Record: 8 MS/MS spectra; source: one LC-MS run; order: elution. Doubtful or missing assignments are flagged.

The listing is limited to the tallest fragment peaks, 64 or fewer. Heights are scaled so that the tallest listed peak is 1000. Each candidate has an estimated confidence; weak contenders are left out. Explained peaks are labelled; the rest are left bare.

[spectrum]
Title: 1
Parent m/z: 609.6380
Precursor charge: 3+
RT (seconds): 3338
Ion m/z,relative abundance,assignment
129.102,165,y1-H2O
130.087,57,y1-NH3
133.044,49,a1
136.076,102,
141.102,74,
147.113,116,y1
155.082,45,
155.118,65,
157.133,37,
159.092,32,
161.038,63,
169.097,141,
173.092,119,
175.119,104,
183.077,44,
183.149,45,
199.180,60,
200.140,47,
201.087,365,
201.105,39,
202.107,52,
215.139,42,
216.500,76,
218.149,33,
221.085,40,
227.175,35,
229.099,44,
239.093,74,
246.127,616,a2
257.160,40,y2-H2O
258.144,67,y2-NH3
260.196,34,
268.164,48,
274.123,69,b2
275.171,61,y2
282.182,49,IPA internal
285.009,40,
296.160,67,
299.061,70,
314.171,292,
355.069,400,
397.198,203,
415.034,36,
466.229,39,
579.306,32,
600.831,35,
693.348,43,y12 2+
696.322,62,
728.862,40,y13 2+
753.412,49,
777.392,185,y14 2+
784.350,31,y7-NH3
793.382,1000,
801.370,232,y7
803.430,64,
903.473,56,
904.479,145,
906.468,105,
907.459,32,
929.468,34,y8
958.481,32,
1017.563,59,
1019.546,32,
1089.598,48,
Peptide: C[Carbamidomethyl]IPALDS[Formyl]LKPANEDQK (confidence 35%)

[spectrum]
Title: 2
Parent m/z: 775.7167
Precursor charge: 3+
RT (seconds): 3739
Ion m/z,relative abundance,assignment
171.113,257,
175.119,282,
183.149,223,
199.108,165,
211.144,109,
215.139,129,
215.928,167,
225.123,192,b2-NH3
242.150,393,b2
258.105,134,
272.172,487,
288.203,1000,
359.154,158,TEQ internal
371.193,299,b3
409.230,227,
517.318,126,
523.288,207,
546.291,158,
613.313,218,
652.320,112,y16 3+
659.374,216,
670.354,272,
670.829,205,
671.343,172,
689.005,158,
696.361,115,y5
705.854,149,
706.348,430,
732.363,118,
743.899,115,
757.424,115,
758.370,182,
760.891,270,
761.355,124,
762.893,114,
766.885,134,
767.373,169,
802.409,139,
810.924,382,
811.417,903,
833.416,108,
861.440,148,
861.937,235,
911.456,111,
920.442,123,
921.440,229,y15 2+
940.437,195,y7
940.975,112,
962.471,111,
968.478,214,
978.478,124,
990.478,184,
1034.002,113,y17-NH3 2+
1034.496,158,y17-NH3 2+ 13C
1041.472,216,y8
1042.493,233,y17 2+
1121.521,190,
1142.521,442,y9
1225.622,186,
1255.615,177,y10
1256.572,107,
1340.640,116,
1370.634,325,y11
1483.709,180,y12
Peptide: IQEITEQLDITTS[Formyl]EYEKEK (confidence 85%)

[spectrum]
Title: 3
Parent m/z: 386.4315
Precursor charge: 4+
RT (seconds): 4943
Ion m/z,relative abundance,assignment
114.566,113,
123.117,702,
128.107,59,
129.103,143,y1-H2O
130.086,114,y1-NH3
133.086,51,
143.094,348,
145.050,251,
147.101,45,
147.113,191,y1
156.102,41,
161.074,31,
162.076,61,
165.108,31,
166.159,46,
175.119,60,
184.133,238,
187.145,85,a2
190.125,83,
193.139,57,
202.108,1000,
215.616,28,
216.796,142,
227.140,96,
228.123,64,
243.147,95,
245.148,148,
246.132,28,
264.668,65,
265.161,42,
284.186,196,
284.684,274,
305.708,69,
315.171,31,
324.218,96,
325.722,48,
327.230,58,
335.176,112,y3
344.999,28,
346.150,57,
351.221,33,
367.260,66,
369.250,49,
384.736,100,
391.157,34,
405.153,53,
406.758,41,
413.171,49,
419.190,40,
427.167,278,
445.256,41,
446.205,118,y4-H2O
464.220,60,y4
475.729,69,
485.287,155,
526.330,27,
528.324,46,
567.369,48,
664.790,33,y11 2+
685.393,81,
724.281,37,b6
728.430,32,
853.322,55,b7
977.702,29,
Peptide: TLNDELEIIEGMK + a calcium ion in place of two protons (+37.947 Da) (site open) (confidence 40%)

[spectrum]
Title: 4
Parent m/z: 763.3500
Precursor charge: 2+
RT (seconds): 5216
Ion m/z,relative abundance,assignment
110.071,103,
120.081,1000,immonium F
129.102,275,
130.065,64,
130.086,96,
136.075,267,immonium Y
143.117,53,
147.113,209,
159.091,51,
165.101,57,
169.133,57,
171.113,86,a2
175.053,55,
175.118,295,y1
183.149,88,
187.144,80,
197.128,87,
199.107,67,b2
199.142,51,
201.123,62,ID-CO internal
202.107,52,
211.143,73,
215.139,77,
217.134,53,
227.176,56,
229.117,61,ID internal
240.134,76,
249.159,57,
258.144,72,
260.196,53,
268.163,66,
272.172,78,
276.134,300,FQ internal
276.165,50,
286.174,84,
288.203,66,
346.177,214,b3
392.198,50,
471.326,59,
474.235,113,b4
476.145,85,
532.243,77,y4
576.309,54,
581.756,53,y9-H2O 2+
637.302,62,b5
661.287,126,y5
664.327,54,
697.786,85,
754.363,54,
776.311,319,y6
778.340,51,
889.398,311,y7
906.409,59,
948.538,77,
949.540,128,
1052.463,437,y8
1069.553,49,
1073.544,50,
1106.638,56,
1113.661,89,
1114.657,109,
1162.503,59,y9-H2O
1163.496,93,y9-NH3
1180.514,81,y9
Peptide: [Formyl]-AVFQYIDENQDR (confidence 85%)

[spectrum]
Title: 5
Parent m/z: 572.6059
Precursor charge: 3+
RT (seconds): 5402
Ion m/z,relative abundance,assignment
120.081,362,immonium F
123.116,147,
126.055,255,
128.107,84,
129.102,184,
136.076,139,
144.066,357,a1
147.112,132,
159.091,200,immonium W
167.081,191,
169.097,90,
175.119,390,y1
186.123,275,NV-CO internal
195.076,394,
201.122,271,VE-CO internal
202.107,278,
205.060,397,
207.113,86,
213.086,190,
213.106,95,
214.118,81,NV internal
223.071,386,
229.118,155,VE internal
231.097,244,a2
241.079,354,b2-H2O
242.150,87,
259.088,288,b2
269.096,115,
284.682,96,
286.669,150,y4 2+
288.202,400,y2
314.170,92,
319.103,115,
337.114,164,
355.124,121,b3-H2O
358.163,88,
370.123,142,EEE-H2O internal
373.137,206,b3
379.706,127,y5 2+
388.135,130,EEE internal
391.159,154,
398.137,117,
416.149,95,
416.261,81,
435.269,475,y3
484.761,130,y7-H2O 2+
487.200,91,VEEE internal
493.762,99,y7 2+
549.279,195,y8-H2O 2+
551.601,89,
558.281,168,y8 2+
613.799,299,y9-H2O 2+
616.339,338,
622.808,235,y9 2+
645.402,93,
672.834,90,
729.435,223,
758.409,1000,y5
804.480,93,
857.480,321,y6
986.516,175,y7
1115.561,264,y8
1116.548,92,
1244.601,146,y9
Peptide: [Acetyl]-ESNVEEEVWHFLR (confidence 85%)

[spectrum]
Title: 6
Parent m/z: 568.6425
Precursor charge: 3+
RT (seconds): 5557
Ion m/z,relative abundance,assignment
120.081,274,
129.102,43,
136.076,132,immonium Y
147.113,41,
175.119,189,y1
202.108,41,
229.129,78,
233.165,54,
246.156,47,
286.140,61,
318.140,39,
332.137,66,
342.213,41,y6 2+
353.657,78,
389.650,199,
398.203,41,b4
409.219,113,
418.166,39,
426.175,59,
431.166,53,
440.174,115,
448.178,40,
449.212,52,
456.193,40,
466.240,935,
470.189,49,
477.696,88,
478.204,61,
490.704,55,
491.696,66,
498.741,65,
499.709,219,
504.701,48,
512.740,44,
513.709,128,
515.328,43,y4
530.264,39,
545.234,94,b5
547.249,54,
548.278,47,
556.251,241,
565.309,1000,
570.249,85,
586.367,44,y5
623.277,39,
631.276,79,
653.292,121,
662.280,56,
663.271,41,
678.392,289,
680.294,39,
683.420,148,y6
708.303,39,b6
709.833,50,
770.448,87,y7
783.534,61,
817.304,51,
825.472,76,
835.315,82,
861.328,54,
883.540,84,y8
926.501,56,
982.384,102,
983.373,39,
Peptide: [Acetyl]-INAGM[Oxidation]YILSPAVLQR (confidence 40%)

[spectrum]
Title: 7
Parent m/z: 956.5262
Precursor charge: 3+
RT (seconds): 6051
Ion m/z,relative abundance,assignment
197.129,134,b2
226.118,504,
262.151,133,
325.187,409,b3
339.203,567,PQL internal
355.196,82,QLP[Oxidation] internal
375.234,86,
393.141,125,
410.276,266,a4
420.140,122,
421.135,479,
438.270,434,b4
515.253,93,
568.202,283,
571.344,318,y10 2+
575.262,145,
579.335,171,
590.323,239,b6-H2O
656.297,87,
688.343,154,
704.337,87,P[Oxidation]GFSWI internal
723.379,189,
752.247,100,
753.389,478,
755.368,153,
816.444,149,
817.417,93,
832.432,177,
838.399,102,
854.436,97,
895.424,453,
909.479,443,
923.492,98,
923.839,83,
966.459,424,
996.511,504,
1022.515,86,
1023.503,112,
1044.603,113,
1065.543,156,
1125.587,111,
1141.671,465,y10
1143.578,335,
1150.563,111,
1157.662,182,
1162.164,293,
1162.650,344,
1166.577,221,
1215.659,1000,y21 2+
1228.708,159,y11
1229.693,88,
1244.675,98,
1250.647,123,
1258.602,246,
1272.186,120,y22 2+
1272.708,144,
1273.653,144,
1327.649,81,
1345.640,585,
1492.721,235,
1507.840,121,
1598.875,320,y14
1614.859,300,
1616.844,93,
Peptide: VPQLP[Oxidation]GFSWIKPC[Carbamidomethyl]LSPPNIVYIGLR (confidence 25%); else VPQLPGFSW[Oxidation]IKPC[Carbamidomethyl]LSPPNIVYIGLR (confidence 15%)
Positional isomers that this scan does not fully resolve.

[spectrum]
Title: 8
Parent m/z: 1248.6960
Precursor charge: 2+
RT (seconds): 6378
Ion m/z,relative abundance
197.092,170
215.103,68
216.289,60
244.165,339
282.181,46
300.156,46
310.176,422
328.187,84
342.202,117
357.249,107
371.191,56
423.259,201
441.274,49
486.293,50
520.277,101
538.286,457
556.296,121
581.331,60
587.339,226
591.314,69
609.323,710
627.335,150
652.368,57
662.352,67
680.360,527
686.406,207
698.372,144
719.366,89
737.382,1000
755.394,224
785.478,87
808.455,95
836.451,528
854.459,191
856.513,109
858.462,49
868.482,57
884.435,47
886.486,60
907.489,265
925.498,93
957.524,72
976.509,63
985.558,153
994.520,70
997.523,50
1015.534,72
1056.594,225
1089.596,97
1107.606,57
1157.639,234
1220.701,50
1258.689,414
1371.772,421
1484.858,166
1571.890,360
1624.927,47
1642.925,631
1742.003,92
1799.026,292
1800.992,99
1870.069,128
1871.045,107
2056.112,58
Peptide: unknown

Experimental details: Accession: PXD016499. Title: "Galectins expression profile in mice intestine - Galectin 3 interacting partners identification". In terms of species, the sample is from Mus musculus. The sample: strain: C57BL/6; material: jejunum enterocytes. Digestion of the proteins employed trypsin. Peptides were fragmented with HCD.